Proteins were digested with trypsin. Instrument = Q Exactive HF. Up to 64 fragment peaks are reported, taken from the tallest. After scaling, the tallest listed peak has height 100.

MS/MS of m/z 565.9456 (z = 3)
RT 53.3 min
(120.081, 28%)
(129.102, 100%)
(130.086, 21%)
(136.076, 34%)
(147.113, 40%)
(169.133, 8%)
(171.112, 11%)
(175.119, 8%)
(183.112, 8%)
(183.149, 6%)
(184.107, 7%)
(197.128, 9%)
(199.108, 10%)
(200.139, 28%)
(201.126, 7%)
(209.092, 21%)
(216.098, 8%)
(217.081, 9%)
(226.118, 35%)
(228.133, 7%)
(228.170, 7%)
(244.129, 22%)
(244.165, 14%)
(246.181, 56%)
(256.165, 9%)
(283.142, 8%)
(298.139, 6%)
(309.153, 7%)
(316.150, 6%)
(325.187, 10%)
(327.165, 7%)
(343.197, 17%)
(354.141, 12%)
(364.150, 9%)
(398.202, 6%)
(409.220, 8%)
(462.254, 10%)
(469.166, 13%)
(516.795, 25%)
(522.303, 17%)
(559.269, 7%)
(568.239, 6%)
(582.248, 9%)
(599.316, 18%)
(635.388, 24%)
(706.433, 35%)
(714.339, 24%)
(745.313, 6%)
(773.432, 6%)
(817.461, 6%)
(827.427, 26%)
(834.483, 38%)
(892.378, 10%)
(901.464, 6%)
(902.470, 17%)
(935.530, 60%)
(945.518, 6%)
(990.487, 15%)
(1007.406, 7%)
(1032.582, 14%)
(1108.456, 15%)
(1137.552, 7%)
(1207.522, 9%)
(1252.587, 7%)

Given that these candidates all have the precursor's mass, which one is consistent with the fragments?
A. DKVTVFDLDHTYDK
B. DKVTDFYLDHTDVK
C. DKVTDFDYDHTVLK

Choice B (DKVTDFYLDHTDVK).

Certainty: 0.99
Explained peaks:
129.102,y1-H2O
246.181,y2
147.113,y1
226.118,b2-H2O
136.076,Y immonium
120.081,F immonium
827.427,y7
714.339,y6
244.129,b2
130.086,y1-NH3
599.316,y5
343.197,b3
990.487,y8
469.166,internal DHTD
354.141,internal DHT
325.187,b3-H2O
462.254,y4
364.150,internal TDF
1137.552,y9
228.170,y2-H2O
1252.587,y10
559.269,b5
298.139,internal VTD-H2O
316.150,internal VTD